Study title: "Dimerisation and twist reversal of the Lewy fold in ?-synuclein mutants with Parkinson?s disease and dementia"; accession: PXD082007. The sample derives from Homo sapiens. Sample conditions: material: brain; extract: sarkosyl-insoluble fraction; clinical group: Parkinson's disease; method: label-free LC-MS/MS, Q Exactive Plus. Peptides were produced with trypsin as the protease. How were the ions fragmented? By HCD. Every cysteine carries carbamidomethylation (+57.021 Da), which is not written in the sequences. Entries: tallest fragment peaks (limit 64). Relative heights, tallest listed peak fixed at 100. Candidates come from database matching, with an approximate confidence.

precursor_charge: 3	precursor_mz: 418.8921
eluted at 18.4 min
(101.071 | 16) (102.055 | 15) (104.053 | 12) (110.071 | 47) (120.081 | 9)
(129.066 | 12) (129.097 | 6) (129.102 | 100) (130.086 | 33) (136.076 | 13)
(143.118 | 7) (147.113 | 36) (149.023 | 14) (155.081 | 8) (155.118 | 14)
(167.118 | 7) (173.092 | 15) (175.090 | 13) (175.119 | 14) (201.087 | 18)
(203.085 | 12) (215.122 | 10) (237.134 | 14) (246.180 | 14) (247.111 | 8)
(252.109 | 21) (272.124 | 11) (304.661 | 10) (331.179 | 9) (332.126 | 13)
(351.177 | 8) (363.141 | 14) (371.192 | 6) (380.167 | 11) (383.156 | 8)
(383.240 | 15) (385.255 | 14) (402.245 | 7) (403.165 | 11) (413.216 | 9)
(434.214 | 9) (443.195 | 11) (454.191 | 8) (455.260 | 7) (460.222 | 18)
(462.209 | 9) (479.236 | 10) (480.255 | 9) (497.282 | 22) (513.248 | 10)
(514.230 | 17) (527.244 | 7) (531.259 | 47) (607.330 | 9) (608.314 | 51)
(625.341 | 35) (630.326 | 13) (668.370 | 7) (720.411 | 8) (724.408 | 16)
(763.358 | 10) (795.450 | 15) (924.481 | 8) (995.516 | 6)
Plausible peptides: {"KMAEAVQNHVK": "confident, 99%"}
Modified residues: none | Elemental formula: C53H91N17O16S | Mass error: -0.5 ppm | Protein's organism: Homo sapiens | Measured neutral mass: 1253.654 Da
Annotation:
(101.071 | 16) [Q immonium] (102.055 | 15) [E immonium] (104.053 | 12) [M immonium] (110.071 | 47) [H immonium] (120.081 | 9) [none]
(129.066 | 12) [none] (129.097 | 6) [none] (129.102 | 100) [y1-H2O] (130.086 | 33) [y1-NH3] (136.076 | 13) [none]
(143.118 | 7) [none] (147.113 | 36) [y1] (149.023 | 14) [none] (155.081 | 8) [none] (155.118 | 14) [none]
(167.118 | 7) [none] (173.092 | 15) [int. AE-CO] (175.090 | 13) [int. MA-CO] (175.119 | 14) [none] (201.087 | 18) [int. AE]
(203.085 | 12) [int. MA] (215.122 | 10) [none] (237.134 | 14) [int. HV] (246.180 | 14) [y2] (247.111 | 8) [none]
(252.109 | 21) [int. NH] (272.124 | 11) [int. AEA] (304.661 | 10) [y5-NH3++] (331.179 | 9) [b3] (332.126 | 13) [int. MAE]
(351.177 | 8) [int. NHV] (363.141 | 14) [none] (371.192 | 6) [int. AEAV] (380.167 | 11) [int. QNH] (383.156 | 8) [none]
(383.240 | 15) [y3] (385.255 | 14) [none] (402.245 | 7) [none] (403.165 | 11) [int. MAEA] (413.216 | 9) [p-NH3+++]
(434.214 | 9) [none] (443.195 | 11) [b4-NH3] (454.191 | 8) [none] (455.260 | 7) [none] (460.222 | 18) [b4]
(462.209 | 9) [none] (479.236 | 10) [int. VQNH] (480.255 | 9) [y4-NH3] (497.282 | 22) [y4] (513.248 | 10) [b5-H2O]
(514.230 | 17) [b5-NH3] (527.244 | 7) [none] (531.259 | 47) [b5] (607.330 | 9) [none] (608.314 | 51) [y5-NH3]
(625.341 | 35) [y5] (630.326 | 13) [b6] (668.370 | 7) [none] (720.411 | 8) [none] (724.408 | 16) [y6]
(763.358 | 10) [none] (795.450 | 15) [y7] (924.481 | 8) [y8] (995.516 | 6) [y9]